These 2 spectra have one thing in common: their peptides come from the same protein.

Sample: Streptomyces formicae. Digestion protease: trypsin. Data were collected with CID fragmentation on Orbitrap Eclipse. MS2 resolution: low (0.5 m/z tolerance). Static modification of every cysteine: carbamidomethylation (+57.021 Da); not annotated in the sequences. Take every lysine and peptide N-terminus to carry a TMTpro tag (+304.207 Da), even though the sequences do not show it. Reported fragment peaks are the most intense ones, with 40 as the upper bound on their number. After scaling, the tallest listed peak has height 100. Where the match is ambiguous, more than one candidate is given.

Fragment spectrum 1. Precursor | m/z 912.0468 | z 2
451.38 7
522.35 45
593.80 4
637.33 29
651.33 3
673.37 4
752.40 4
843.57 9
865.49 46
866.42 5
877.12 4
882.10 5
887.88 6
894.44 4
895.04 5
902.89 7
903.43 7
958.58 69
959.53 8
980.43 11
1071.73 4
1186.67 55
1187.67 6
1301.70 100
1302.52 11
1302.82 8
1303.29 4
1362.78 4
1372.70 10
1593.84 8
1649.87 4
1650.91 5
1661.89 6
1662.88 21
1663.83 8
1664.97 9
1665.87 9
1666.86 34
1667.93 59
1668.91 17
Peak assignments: y1 +K at 451.38; y2 +A at 522.35; y3 +D at 637.33; y4 +D at 752.40; y5 +I at 865.49; y6 +D at 980.43; y10 at 1362.78; b3 +RVI at 673.37; b5 +AV at 843.57; b6 +D at 958.58; b7 +I at 1071.73; b8 +D at 1186.67; b8(2+) at 593.80; b9 +D at 1301.70; b9(2+) at 651.33; b10 +A at 1372.70; y5+i at 866.42; b6+i at 959.53; b8+i at 1187.67; b9+i at 1302.52
Peptide candidates:
1) RVIAVDIDDAK - 0.99

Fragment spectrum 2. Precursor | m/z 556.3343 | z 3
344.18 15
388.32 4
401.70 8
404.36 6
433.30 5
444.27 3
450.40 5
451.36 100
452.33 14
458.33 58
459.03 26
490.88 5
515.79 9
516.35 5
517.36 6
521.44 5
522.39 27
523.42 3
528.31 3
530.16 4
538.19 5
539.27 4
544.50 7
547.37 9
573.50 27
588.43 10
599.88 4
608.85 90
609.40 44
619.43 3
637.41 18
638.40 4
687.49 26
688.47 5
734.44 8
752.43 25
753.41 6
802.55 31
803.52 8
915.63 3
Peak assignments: y1 +K at 451.36; y2 +A at 522.39; y3 +D at 637.41; y4 +D at 752.43; y6(2+) +DI at 490.88; b1 +V at 404.36; b2 +I at 517.36; b3 +A at 588.43; b4 +V at 687.49; b5 +D at 802.55; b5(2+) at 401.70; b6 +I at 915.63; b6(2+) at 458.33; b7(2+) +D at 515.79; b8(2+) +D at 573.50; b9(2+) +A at 608.85; y3-H2O at 619.43; y4-H2O at 734.44; b9-H2O(2+) at 599.88; y1+i at 452.33; y2+i at 523.42; y3+i at 638.40; b4+i at 688.47; y4+i at 753.41; b5+i at 803.52
Peptide candidates:
1) VIAVDIDDAK - 0.99

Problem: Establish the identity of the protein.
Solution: Formaldehyde dehydrogenase MscR, NAD/mycothiol-dependent / S-nitrosomycothiol reductase MscR (KY5_1139, A0A291Q3T2).

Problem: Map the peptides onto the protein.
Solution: RVIAVDIDDAK (206-216), VIAVDIDDAK (207-216).

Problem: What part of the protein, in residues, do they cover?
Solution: 3% of the protein: 11 of 361 residues.